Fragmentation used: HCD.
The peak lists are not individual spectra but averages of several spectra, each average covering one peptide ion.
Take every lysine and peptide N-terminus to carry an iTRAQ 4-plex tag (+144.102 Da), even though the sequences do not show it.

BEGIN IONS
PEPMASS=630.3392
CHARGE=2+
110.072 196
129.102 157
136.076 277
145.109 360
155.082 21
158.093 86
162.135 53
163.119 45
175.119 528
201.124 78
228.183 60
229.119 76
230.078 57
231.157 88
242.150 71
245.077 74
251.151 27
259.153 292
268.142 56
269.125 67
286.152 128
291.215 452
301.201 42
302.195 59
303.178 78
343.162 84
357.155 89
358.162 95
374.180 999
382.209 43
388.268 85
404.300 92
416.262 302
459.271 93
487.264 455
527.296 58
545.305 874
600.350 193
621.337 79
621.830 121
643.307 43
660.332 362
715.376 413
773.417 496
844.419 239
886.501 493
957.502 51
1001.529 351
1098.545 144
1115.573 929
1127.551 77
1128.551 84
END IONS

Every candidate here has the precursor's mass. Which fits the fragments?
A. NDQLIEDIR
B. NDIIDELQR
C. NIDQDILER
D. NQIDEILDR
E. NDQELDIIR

Candidate B. A count of matched b and y ions gives 5 for A, 15 for B, 5 for C, 3 for D and 5 for E.

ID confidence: near certain, 99%
Peak identities:
m/z 175.119: y1
m/z 303.178: y2
m/z 416.262: y3
m/z 545.305: y4
m/z 660.332: y5
m/z 773.417: y6
m/z 886.501: y7
m/z 1001.529: y8
m/z 259.153: b1
m/z 374.180: b2
m/z 487.264: b3
m/z 600.350: b4
m/z 715.376: b5
m/z 844.419: b6
m/z 957.502: b7
m/z 158.093: y1-NH3
m/z 286.152: y2-NH3
m/z 527.296: y4-H2O
m/z 643.307: y5-NH3
m/z 357.155: b2-NH3
m/z 231.157: a1
m/z 459.271: a3
m/z 621.337: prec-H2O(2+)
m/z 621.830: prec-NH3(2+)
m/z 201.124: int. DI-CO
m/z 229.119: int. DI
m/z 242.150: int. LQ
m/z 245.077: int. DE
m/z 358.162: int. IDE
m/z 145.109: whole tag